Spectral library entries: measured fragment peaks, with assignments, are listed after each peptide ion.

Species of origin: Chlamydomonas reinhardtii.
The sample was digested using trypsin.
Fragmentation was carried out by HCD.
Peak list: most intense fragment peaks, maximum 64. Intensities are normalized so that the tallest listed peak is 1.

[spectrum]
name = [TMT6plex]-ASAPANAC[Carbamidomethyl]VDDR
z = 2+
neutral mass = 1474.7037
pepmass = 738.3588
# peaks
133.0425:0.057 "imm(C(cam))"
158.0918:0.142 "y1-NH3"
175.1183:0.909 "y1"
188.1587:0.038
230.1693:0.644 "whole tag"
250.7269:0.032
273.1184:0.054 "y2-NH3"
273.2112:0.211 "a1"
283.1388:0.075 "PAN internal"
290.1447:1.000 "y2"
301.2056:0.329 "b1"
316.3096:0.031
339.3929:0.041
354.1754:0.064 "APAN internal"
356.8900:0.033
360.2427:0.072 "a2"
370.2250:0.032 "b2-H2O"
388.2373:0.385 "b2"
393.2326:0.051
397.3907:0.032
406.7253:0.049
431.2800:0.231 "a3"
441.2626:0.047 "b3-H2O"
459.2745:0.490 "b3"
475.5500:0.034
503.0634:0.033
627.3654:0.151 "b5"
692.8547:0.043
713.4100:0.045 "a6"
729.8432:0.081 "p-NH3 2+"
735.3072:0.041 "y6"
741.4060:0.168 "b6"
784.4485:0.038 "a7"
805.0809:0.039
812.4462:0.151 "b7"
881.4582:0.047
946.7026:0.047
972.4728:0.139 "b8"
1017.4373:0.404 "y9"
1175.5039:0.185 "y11"
1186.5679:0.177 "b10"
1246.5453:0.069
1300.5541:0.046
1301.5947:0.057 "b11"
1317.5801:0.295
1318.5800:0.496
1319.6053:0.053
1320.5939:0.155
Match probability: 99%

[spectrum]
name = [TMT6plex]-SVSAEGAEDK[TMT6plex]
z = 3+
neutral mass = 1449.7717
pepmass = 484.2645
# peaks
110.0711:0.262
112.0865:0.034
116.0703:0.027
120.0805:0.073
136.0752:0.214
141.0651:0.030 "SA-H2O internal"
155.0807:0.059
157.1250:0.017
158.0918:0.073
159.0758:0.047 "SA internal"
159.0911:0.030
169.0602:0.034 "EG-H2O internal"
173.0915:0.121 "AE-CO internal"
173.1490:0.034
175.1182:0.183
175.1553:0.025
181.0601:0.097
184.0595:0.036
187.0707:0.039 "EG internal"
188.1589:0.034
199.0705:0.079
201.0863:0.159 "AE internal"
216.1437:0.028
227.0655:0.107
230.1693:0.588 "whole tag"
230.1810:0.017
232.1391:0.087
236.0911:0.028
243.1485:0.018
246.1543:0.050 "y2 2+"
248.1797:0.239
258.1075:0.019 "AEG internal"
278.6669:0.044
289.2058:0.059 "a1"
313.2425:0.034
317.2010:0.254 "b1"
352.1928:0.018
359.2115:0.032
375.2707:0.029
376.2741:1.000 "y1"
388.2738:0.108 "a2"
398.2592:0.031 "b2-H2O"
416.2690:0.282 "b2"
438.0749:0.030
459.3112:0.018
473.2898:0.049 "y2-H2O"
475.3047:0.064 "a3"
490.2972:0.032
491.3008:0.628 "y2"
503.3005:0.600 "b3"
528.3320:0.034
546.3428:0.201 "a4"
556.3262:0.152 "b4-H2O"
574.3376:0.668 "b4"
602.3321:0.161 "y3-H2O"
620.3427:0.423 "y3"
675.3852:0.086 "a5"
691.3768:0.057 "y4"
703.3798:0.304 "b5"
742.3909:0.039 "b6-H2O"
748.4009:0.084 "y5"
760.4008:0.588 "b6"
803.4378:0.057 "a7"
831.4398:0.049 "b7"
Match probability: 99%

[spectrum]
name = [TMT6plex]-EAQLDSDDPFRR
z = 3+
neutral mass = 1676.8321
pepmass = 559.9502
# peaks
110.0710:0.270
112.0866:0.148 "imm(R-NH3)"
113.0705:0.045
116.0702:0.032
120.0803:0.055 "imm(F)"
136.0751:0.097
142.0604:0.099
158.0916:0.054 "y1-NH3"
159.0910:0.217
162.1017:0.041
166.0603:0.135
169.0753:0.103
170.0592:0.065
175.1182:0.325 "y1"
181.1077:0.035
193.0962:0.081
199.0857:0.061
207.1234:0.092
209.1024:0.069
221.0910:0.045
230.1691:0.185 "whole tag"
235.1178:0.295
239.0806:0.073
247.1955:0.033
254.0911:0.031
256.1067:0.097
273.1335:0.201
279.6595:0.124 "y4-NH3 2+"
284.1022:0.056
288.1729:1.000 "y4 2+"
301.1281:0.037
330.6170:0.032
331.2171:0.034 "y2"
345.6858:0.069 "y5 2+"
359.2112:0.123 "b1"
366.6093:0.042
376.2740:0.065
419.2379:0.084
428.2325:0.043
430.2478:0.136 "b2"
446.7152:0.108 "y7 2+"
447.2740:0.049
461.2593:0.065 "y3-NH3"
473.2103:0.294
477.7464:0.044
478.2021:0.125
507.2654:0.219
521.7366:0.100
527.7549:0.214
530.3124:0.041 "a3"
550.8181:0.055
558.3076:0.344 "b3"
575.3385:0.073 "y4"
614.2962:0.097
622.2916:0.164
671.3873:0.053 "b4"
678.2940:0.039
737.3183:0.194
786.4154:0.156 "b5"
808.3546:0.447
945.4143:0.095
988.4750:0.058 "b7"
1042.4657:0.090
1103.5009:0.114 "b8"
Match probability: 99%